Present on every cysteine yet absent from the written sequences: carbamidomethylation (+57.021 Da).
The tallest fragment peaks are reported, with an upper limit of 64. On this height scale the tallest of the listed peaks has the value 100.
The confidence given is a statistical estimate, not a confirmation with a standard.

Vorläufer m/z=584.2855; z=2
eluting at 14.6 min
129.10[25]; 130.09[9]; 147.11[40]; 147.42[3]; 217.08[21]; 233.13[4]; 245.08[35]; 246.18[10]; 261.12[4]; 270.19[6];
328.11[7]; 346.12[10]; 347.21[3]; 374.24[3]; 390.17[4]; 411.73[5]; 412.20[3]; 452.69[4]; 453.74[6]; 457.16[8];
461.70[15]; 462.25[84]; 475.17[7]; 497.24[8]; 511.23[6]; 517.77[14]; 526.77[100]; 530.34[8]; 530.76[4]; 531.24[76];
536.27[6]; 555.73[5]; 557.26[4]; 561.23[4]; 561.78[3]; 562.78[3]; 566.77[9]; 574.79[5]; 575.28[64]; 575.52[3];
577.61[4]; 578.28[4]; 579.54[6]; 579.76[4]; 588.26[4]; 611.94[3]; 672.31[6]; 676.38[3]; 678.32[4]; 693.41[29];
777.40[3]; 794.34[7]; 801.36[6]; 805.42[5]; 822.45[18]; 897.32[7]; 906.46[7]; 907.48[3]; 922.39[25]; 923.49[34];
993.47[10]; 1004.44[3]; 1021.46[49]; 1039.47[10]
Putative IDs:
1) DETEYRQVK, 99%
Mods: none | Backbone bonds with an ion: 8 of 8 | Order taken from the database: none
Explained peaks: 147.11 [y1+], 246.18 [y2+], 374.24 [y3+], 530.34 [y4+], 693.41 [y5+], 347.21 [y5++], 822.45 [y6+], 411.73 [y6++], 923.49 [y7+], 462.25 [y7++], 526.77 [y8++], 245.08 [b2+], 346.12 [b3+], 475.17 [b4+], 794.34 [b6+], 922.39 [b7+], 461.70 [b7++], 1021.46 [b8+], 511.23 [b8++], 129.10 [y1-H2O+], 130.09 [y1-NH3+], 676.38 [y5-NH3+], 805.42 [y6-NH3+], 906.46 [y7-NH3+], 453.74 [y7-NH3++], 517.77 [y8-H2O++], 328.11 [b3-H2O+], 457.16 [b4-H2O+], 452.69 [b7-H2O++], 1004.44 [b8-NH3+], 217.08 [a2+], 993.47 [a8+], 575.28 [prec-H2O++]

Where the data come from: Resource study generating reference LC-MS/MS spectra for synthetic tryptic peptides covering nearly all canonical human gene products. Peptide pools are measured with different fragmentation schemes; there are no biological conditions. The sample: run type: standard. Fragmented by HCD. Sample: chemically synthesised peptides.